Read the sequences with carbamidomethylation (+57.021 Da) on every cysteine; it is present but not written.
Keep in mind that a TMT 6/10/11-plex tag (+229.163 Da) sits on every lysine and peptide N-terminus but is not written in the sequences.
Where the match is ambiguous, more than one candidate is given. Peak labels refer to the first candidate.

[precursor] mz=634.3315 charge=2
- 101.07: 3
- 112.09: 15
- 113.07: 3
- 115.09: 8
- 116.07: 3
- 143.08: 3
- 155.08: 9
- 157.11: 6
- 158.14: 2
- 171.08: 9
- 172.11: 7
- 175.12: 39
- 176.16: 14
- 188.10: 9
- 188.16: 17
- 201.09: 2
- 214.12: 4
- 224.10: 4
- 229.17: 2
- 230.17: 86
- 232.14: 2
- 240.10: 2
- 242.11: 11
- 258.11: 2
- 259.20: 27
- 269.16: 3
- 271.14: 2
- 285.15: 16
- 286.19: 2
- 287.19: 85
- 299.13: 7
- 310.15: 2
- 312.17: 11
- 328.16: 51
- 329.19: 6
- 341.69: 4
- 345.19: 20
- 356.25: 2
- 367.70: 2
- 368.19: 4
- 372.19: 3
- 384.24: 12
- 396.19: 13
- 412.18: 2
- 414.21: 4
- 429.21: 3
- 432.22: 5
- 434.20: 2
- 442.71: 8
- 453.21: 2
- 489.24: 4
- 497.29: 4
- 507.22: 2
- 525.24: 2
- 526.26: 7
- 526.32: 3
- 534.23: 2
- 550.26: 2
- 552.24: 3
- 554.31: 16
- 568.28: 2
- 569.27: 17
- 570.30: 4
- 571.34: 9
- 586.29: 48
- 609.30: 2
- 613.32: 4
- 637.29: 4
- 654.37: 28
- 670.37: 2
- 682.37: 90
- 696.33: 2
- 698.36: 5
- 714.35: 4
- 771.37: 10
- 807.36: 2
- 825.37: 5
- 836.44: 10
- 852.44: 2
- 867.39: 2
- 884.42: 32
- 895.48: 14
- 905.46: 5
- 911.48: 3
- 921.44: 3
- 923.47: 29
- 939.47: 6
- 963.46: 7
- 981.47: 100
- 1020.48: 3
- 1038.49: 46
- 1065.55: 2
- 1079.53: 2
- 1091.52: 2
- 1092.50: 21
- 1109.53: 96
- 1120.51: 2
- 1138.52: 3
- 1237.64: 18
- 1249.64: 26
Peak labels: 101.07 = immonium Q; 112.09 = immonium R-NH3; 143.08 = P[Oxidation]G-CO internal; 155.08 = PG internal; 157.11 = y1-H2O+; 171.08 = P[Oxidation]G internal; 175.12 = y1+; 201.09 = SP[Oxidation] internal; 224.10 = PGS-H2O internal; 230.17 = cleaved tag; 232.14 = y2+; 240.10 = GSP[Oxidation]-H2O internal; 242.11 = PGS internal; 258.11 = GSP[Oxidation] internal; 259.20 = a1+; 287.19 = b1+; 299.13 = P[Oxidation]GQ internal; 328.16 = y3-NH3+; 345.19 = y3+; 356.25 = a2+; 384.24 = b2+; 396.19 = PP[Oxidation]GQ internal; 412.18 = PGSP[Oxidation]G internal; 414.21 = y4-H2O+; 432.22 = y4+; 434.20 = y9-NH3++; 442.71 = y9++; 453.21 = P[Oxidation]GQPG internal; 489.24 = y5+; 497.29 = b3+; 526.32 = a4+; 550.26 = PP[Oxidation]GQPG internal; 554.31 = b4+; 568.28 = y6-H2O+; 569.27 = y6-NH3+; 586.29 = y6+; 654.37 = a5+; 682.37 = b5+; 696.33 = y7-H2O+; 714.35 = y7+; 771.37 = y8+; 836.44 = b7+; 867.39 = y9-NH3+; 884.42 = y9+; 895.48 = a8+; 905.46 = b8-H2O+; 923.47 = b8+; 963.46 = y10-H2O+; 981.47 = y10+
Rank 1: GPP[Oxidation]GQPGSP[Oxidation]GR [more likely than not, 75%]; or anything else [less likely, 25%]

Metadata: Taxonomy: Nematostella vectensis. Sample details: material: decellularized mesoglea (extracellular matrix). Digestion of the proteins employed trypsin. Mass spectrometer used: Q Exactive.